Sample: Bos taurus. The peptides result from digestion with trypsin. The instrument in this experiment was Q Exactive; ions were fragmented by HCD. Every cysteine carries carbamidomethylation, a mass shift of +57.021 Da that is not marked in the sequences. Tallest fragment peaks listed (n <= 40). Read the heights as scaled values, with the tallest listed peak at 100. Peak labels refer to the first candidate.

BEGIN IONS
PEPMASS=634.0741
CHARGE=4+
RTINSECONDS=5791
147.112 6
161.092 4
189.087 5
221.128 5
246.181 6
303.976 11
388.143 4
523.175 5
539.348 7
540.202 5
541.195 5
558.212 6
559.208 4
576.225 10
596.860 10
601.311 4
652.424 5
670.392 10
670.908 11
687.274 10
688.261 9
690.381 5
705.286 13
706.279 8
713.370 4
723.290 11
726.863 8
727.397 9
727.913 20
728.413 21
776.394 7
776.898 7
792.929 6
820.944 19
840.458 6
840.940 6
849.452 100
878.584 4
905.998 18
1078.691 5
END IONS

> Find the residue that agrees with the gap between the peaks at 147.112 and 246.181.
For a gap of 99.069, the match is valine (V), with residue mass 99.068.

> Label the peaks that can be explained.
849.452 (y15++), 728.413 (y12++ M+1), 727.913 (y12++), 820.944 (y14++), 905.998 (y16++), 705.286 (b7-H2O), 723.290 (b7), 576.225 (b6), 596.860 (y10++), 670.392 (y11++), 539.348 (y9++), 147.112 (y1), 840.940 (y15-NH3++), 840.458 (y15-H2O++), 246.181 (y2), 558.212 (b6-H2O), 652.424 (y5), 189.087 (b2), 161.092 (a2), 878.584 (y7), 388.143 (int. TNGD)

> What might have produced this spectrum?
STNGDTFLGGEDFDQALLRHIVK [99%]

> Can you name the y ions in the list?
y1, y2, y5, y7, y9, y10, y11, y12, y14, y15 and y16.